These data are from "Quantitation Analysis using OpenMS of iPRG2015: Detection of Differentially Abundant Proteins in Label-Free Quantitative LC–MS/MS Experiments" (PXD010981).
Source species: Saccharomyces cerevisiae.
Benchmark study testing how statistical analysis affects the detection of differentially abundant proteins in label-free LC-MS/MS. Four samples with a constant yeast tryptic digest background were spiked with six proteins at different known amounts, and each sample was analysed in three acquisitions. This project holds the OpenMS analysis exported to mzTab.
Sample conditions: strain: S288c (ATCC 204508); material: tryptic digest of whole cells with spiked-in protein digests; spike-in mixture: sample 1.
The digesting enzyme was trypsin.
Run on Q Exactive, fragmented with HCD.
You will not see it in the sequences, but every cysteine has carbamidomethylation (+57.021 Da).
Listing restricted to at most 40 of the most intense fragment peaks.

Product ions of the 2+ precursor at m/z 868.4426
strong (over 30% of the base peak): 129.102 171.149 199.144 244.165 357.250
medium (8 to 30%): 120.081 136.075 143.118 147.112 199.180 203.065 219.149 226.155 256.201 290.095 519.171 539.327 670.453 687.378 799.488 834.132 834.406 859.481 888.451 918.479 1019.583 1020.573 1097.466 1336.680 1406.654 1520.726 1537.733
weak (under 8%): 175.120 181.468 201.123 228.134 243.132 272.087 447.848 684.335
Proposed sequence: VVSDSNDGYESLILPK
Confidence: very likely, 90%
Close rivals: n/a
Modifications: none
Chemical formula: C76H122N18O28
Calculated monoisotopic mass: 1734.8676 Da
Precursor error: +1.8 ppm
Intensity explained: 69%
Cleavages seen: 7 of 15
Source protein: Serine/threonine-protein kinase GIN4 (GIN4, Q12263)
Location: 748-763
Order not shown by the fragments: S3-D7, G8-Y9, S11-I13
Assigned peaks: 129.102: y1-18; 136.075: imm. Y; 147.112: y1; 171.149: a2; 199.144: b2; 201.123: internal-SL; 203.065: internal-SD; 226.155: y2-18; 244.165: y2; 272.087: internal-SDS-18; 290.095: internal-SDS; 357.250: y3; 670.453: y6; 799.488: y7; 1019.583: y9; 1520.726: y14-17; 1537.733: y14